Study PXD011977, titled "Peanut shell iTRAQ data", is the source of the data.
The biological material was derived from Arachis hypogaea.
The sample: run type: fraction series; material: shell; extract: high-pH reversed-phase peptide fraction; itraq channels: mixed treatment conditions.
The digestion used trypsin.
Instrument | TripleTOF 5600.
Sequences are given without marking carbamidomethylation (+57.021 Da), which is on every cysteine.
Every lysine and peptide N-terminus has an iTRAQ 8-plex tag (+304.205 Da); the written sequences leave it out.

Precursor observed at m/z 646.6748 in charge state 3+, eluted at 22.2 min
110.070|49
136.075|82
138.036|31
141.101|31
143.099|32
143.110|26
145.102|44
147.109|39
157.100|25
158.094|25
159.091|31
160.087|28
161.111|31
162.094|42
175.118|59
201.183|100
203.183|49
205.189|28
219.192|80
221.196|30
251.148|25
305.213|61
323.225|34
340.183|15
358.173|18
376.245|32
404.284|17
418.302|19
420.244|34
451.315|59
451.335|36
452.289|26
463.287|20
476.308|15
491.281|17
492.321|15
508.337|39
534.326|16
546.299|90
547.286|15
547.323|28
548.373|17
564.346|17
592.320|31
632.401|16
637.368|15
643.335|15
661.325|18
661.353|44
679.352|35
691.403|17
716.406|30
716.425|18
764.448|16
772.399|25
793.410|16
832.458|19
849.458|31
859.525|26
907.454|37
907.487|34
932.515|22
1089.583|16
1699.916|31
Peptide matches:
1. GTESIDVTDAVGSNIR | 0.90
Modified residues: only the fixed ones | Calculated monoisotopic mass: 1937.0009 Da | Explained intensity: 22% | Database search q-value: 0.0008
Labelled peaks:
110.070|49 "?"
136.075|82 "?"
138.036|31 "?"
141.101|31 "?"
143.099|32 "?"
143.110|26 "?"
145.102|44 "?"
147.109|39 "?"
157.100|25 "?"
158.094|25 "y(1)-17"
159.091|31 "?"
160.087|28 "?"
161.111|31 "?"
162.094|42 "?"
175.118|59 "y(1)"
201.183|100 "?"
203.183|49 "?"
205.189|28 "?"
219.192|80 "?"
221.196|30 "?"
251.148|25 "?"
305.213|61 "intact tag"
323.225|34 "?"
340.183|15 "?"
358.173|18 "?"
376.245|32 "?"
404.284|17 "?"
418.302|19 "?"
420.244|34 "?"
451.315|59 "?"
451.335|36 "?"
452.289|26 "?"
463.287|20 "b(2)"
476.308|15 "?"
491.281|17 "?"
492.321|15 "?"
508.337|39 "?"
534.326|16 "?"
546.299|90 "y(5)"
547.286|15 "?"
547.323|28 "?"
548.373|17 "?"
564.346|17 "?"
592.320|31 "b(3)"
632.401|16 "?"
637.368|15 "?"
643.335|15 "?"
661.325|18 "?"
661.353|44 "b(4)-18"
679.352|35 "b(4)"
691.403|17 "?"
716.406|30 "y(7)"
716.425|18 "?"
764.448|16 "?"
772.399|25 "?"
793.410|16 "?"
832.458|19 "?"
849.458|31 "?"
859.525|26 "?"
907.454|37 "b(6)"
907.487|34 "?"
932.515|22 "?"
1089.583|16 "b(8)-18"
1699.916|31 "?"